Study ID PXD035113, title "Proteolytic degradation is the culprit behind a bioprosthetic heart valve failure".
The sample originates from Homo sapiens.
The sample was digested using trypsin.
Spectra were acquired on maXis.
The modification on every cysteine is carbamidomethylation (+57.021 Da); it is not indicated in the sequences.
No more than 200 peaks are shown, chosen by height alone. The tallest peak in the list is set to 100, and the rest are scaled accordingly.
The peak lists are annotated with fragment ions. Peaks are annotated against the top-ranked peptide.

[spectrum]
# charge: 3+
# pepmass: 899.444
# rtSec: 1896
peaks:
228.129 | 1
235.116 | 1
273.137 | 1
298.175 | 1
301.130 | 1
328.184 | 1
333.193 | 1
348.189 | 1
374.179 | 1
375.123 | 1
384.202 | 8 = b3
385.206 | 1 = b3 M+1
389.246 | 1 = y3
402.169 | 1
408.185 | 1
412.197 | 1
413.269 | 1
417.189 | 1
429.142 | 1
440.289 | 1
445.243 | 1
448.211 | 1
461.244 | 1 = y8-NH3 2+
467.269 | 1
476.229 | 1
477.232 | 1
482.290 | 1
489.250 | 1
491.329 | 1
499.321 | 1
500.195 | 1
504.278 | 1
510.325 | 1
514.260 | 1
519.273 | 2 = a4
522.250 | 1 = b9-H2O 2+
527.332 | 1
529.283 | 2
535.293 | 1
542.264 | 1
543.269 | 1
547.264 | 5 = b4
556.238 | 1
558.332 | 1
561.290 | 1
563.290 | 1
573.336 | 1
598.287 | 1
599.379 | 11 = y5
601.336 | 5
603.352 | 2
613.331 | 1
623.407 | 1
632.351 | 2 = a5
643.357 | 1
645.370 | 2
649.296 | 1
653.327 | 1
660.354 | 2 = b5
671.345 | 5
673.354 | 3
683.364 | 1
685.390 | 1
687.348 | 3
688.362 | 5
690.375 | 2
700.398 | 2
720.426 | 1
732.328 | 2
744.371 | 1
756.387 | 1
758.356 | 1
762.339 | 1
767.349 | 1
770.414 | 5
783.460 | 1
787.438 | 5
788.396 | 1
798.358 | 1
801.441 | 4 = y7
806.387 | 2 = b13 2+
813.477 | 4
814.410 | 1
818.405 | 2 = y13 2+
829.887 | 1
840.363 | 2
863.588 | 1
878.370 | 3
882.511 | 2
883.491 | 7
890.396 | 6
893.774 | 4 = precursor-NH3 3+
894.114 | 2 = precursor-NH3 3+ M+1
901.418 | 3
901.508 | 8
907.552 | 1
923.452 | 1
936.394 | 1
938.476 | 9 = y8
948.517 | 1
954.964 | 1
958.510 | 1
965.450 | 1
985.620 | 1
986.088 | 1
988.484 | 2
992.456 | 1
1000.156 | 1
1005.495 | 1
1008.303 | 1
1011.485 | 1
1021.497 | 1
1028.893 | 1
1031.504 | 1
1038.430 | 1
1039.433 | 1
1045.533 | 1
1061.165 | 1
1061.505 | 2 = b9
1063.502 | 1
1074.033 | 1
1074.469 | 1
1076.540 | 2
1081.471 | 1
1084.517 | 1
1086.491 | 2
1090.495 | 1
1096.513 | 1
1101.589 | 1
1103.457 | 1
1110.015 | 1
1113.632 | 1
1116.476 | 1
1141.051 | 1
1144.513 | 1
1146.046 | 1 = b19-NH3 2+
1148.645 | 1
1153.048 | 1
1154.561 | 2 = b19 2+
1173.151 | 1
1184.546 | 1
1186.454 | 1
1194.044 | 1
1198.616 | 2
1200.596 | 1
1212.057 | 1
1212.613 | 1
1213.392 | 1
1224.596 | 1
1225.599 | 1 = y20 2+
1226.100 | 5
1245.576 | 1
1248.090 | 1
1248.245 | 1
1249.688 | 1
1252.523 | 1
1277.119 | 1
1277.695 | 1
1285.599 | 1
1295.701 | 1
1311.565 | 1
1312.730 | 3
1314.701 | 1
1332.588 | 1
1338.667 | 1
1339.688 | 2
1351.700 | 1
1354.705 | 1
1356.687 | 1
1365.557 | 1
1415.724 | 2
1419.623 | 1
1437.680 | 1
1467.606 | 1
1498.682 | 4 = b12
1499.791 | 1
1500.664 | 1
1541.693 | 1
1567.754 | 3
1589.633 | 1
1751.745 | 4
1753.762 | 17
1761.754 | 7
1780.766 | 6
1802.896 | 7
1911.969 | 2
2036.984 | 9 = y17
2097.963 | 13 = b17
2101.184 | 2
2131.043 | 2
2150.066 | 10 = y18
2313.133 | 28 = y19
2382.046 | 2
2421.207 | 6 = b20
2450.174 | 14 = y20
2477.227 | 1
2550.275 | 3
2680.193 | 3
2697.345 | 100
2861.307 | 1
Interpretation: VFHYLETGNHWNIFHSDPLIEK
Probability correct: 99%
Chemical formula: C127H178N32O34
Bond coverage: 12 of 21
Organism: Homo sapiens
Neutral mass: 2695.310 Da
Residues the ladder does not order: V1-F2, E6-N9, H10-N12, S16-D17, P18-L19, E21-K22